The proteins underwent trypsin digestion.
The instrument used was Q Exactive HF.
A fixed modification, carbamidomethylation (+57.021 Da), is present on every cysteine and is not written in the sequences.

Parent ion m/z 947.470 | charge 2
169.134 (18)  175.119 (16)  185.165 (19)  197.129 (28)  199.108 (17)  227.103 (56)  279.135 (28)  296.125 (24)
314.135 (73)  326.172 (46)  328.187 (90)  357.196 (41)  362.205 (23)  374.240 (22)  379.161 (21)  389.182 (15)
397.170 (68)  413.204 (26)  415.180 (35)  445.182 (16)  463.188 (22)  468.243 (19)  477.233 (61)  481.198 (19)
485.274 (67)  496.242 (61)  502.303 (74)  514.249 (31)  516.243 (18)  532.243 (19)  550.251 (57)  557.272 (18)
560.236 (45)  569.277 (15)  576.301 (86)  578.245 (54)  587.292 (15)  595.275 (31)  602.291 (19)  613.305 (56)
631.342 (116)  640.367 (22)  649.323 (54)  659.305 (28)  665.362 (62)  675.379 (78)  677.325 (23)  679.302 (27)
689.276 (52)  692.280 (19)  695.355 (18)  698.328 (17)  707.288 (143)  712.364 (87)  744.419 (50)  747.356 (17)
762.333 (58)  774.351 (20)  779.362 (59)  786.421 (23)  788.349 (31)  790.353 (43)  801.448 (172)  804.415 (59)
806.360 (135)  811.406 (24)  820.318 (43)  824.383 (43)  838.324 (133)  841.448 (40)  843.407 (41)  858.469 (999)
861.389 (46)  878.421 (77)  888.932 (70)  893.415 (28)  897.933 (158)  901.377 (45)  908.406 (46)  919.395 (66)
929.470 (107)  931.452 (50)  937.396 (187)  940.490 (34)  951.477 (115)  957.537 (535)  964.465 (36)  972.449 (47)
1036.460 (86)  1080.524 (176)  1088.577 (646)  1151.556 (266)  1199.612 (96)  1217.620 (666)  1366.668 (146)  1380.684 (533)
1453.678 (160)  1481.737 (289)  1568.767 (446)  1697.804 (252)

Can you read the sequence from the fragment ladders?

For precursor m/z 947.470 and charge 2+: neutral mass 1892.925 Da.

Here is the y series, read from the C-terminus and starting from water plus a proton (19.018):
y? 374.240: +355.222 = residues left unassigned
y? 502.303: +128.063 = Q
y? 631.342: +129.039 = E
y? 744.419: +113.077 = L/I
y? 801.448: +57.029 = G
y? 858.469: +57.021 = G
y? 957.537: +99.068 = V
y? 1088.577: +131.040 = M
y? 1217.620: +129.043 = E
y? 1380.684: +163.064 = Y
y? 1481.737: +101.053 = T
y? 1568.767: +87.030 = S
y? 1697.804: +129.037 = E
Gap between the last y ion and the whole peptide (MH+): 196.13 = a mass that would fit P + V

b series, N-terminal residue first, counted from a proton (1.007):
b2 197.129: +196.122 = a mass that would fit P + V
b3 326.172: +129.043 = E
b4 413.204: +87.032 = S
b5 514.249: +101.045 = T
b7 806.360: +292.111 = a mass that would fit E + Y
b8 937.396: +131.036 = M
b9 1036.460: +99.064 = V

Reading, N- to C-terminus: [gap 196.122]ESTYEMVGGLEQ[gap 355.222] (unresolved stretches are given as masses). L = Leu or Ile.

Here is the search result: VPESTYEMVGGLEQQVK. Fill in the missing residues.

196.122 Da is VP, whose residues add up to 196.121.
355.222 Da is QVK, whose residues add up to 355.222.
Peptide mass: 1892.919 Da (calculated).

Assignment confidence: 99%
Fragment assignments: 169.134 = a2, 197.129 = b2, 199.108 = int. PE-CO, 227.103 = int. PE, 296.125 = int. PES-H2O, 314.135 = int. PES, 326.172 = b3, 374.240 = y3, 413.204 = b4, 415.180 = int. PEST, 485.274 = y4-NH3, 496.242 = b5-H2O, 502.303 = y4, 514.249 = b5, 578.245 = int. PESTY, 631.342 = y5, 659.305 = b6-H2O, 707.288 = int. PESTYE, 744.419 = y6, 788.349 = b7-H2O, 801.448 = y7, 806.360 = b7, 841.448 = y8-NH3, 858.469 = y8, 888.932 = y16-H2O 2+, 897.933 = y16 2+, 919.395 = b8-H2O, 937.396 = b8, 957.537 = y9, 1036.460 = b9, 1088.577 = y10, 1199.612 = y11-H2O, 1217.620 = y11, 1380.684 = y12, 1481.737 = y13, 1568.767 = y14, 1697.804 = y15
Likely interfering peptide: LVDLSSQAEFEVVDSQK (2+, m/z 947.48): 328.187 = b3, 362.205 = y3, 477.233 = y4, 576.301 = y5, 804.415 = y7, 951.477 = y8, 1080.524 = y9, 1151.556 = y10, 1453.678 = y13